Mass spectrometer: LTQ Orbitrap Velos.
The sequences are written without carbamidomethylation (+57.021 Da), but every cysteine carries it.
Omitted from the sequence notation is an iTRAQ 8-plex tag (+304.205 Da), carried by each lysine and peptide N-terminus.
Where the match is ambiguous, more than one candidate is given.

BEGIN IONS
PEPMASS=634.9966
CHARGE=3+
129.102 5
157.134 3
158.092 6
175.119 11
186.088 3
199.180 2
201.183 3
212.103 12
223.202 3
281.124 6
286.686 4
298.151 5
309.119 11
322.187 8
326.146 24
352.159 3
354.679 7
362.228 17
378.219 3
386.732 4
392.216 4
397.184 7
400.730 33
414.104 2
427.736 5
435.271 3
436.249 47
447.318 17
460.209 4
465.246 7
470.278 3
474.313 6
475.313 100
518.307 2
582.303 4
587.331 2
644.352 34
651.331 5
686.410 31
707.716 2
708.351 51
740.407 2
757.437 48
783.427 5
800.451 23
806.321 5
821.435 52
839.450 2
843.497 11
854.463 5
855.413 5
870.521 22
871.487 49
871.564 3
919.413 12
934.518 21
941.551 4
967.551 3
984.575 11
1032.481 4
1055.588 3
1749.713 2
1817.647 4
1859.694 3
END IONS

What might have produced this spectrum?
  GLPNNAILGS[Phospho]M[Oxidation]LFR | 0.99

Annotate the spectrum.
y1-NH3 (158.092), y1 (175.119), int(NA) (186.088), int(PN) (212.103), y2 (322.187), int(PNN) (326.146), y6-H3PO4²⁺ (354.679), b1 (362.228), int(PNNA) (397.184), y3 (435.271), a2 (447.318), y7²⁺ (460.209), b2 (475.313), y4-CH4SO (518.307), y4 (582.303), y5-H3PO4 (651.331), b4 (686.410), y6-H3PO4 (708.351), b5-NH3 (783.427), b5 (800.451), y6 (806.321), y7-H3PO4 (821.435), a6 (843.497), b6-NH3 (854.463), y7-CH4SO (855.413), b6 (871.487), y7 (919.413), y8-H3PO4 (934.518), b7-NH3 (967.551), b7 (984.575), y8 (1032.481)